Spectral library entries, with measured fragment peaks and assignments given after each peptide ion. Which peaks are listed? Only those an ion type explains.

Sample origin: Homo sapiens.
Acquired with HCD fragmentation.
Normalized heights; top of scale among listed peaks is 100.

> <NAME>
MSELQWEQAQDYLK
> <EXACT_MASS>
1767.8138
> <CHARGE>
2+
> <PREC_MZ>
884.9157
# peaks
129.1020:6.5 <y1-H2O>
130.0854:7.0 <y1-NH3>
136.0751:5.7 <Y immonium>
147.1121:9.2 <y1>
191.0840:8.2 <a2>
199.0703:7.2 <int(SE-H2O)>
201.0676:22.8 <b2-H2O>
217.0811:8.0 <int(SE)>
219.0795:10.8 <b2>
242.1483:12.4 <int(LQ)>
260.1953:11.1 <y2>
330.1113:61.0 <b3-H2O>
330.1642:21.0 <int(SEL)>
348.1209:72.6 <b3>
423.2565:10.0 <y3>
433.2068:8.7 <a4>
443.1880:8.3 <b4-H2O>
461.2034:30.9 <b4>
515.2202:9.7 <int(WEQA)>
538.2836:22.2 <y4>
589.2582:7.9 <b5>
666.3422:8.1 <y5>
737.3777:35.5 <y6>
775.3476:8.4 <b6>
865.4344:33.4 <y7>
976.4654:8.0 <y8-H2O>
994.4771:48.2 <y8>
1180.5608:100.0 <y9>
1291.5931:36.5 <y10-NH3>
1308.6180:36.9 <y10>
1421.7079:9.4 <y11>
Confidence: 0.99

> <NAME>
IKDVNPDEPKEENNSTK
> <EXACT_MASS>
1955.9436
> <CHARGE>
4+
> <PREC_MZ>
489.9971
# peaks
129.1035:67.3 <y1-H2O>
130.0873:12.9 <y1-NH3>
147.1138:22.5 <y1>
213.0885:41.6 <int(PD)>
226.1567:16.3 <int(PK)>
248.1624:11.9 <y2>
273.1364:10.7 <y5-H2O^2>
335.1946:12.1 <y3>
342.1321:24.5 <int(PDE)>
357.2167:11.8 <b3>
428.2897:21.4 <a4>
456.2870:20.0 <b4>
463.2201:85.4 <y12^3>
523.7639:88.1 <y9^2>
553.3050:16.6 <b5-NH3>
563.2843:16.0 <y5>
579.2798:71.2 <y10-H2O^2>
588.2862:12.0 <y10^2>
615.2994:12.8 <y16^3>
645.7996:40.7 <y11^2>
685.3234:13.9 <y12-H2O^2>
685.8138:15.4 <y12-NH3^2>
692.3243:16.3 <y6>
694.3261:100.0 <y12^2>
821.3680:30.5 <y7>
1046.5212:22.2 <y9>
Confidence: 0.99

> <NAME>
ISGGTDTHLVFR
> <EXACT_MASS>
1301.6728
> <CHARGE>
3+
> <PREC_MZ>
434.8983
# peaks
110.0716:7.9 <H immonium>
145.0609:8.3 <int(SG)>
173.1283:33.8 <a2>
175.1188:24.8 <y1>
201.1232:21.5 <b2>
202.0830:7.6 <int(SGG)>
239.1132:7.0 <int(TH)>
322.1871:32.8 <y2>
336.2032:15.8 <y5^2>
386.7268:22.3 <y6^2>
421.2553:42.8 <y3>
444.2399:12.2 <y7^2>
494.7627:14.9 <y8^2>
514.2695:10.4 <y9-H2O^2>
523.2767:21.9 <y9^2>
534.3402:52.3 <y4>
542.7788:16.5 <y10-H2O^2>
551.7850:60.2 <y10^2>
586.2963:30.0 <y11-H2O^2>
595.3012:100.0 <y11^2>
671.3980:47.8 <y5>
769.3470:7.1 <b8>
772.4439:39.1 <y6>
887.4700:29.7 <y7>
Confidence: 0.99

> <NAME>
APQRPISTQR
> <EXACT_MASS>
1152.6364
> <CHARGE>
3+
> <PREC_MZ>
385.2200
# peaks
141.1021:10.4 <a2>
169.0974:5.7 <b2>
175.1183:3.4 <y1>
226.1175:3.2 <int(PQ)>
285.1648:2.0 <y2-H2O>
361.5399:100.0 <y9^3>
382.2184:2.1 <int(PQR)>
404.2234:2.9 <y3>
429.2514:10.3 <y7^2>
484.2746:5.8 <y8-H2O^2>
484.7695:11.4 <y8-NH3^2>
491.2577:10.3 <y4>
493.2801:77.1 <y8^2>
541.8066:62.9 <y9^2>
701.3950:10.8 <y6>
Confidence: 0.99

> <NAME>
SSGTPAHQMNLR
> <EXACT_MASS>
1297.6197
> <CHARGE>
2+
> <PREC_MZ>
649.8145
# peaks
175.0704:10.8 <b2>
214.0816:14.3 <b3-H2O>
327.1665:12.1 <int(GTPA)>
333.1390:15.6 <b4>
399.7052:21.3 <y6^2>
402.2449:9.3 <y3>
435.2226:9.4 <y7^2>
483.7495:83.2 <y8^2>
533.2866:20.6 <y4>
534.2787:10.2 <y9^2>
553.7787:15.2 <y10-H2O^2>
640.8077:36.1 <prec-H2O^2>
661.3423:27.2 <y5>
798.3997:33.6 <y6>
869.4398:13.7 <y7>
966.4905:100.0 <y8>
Confidence: 0.99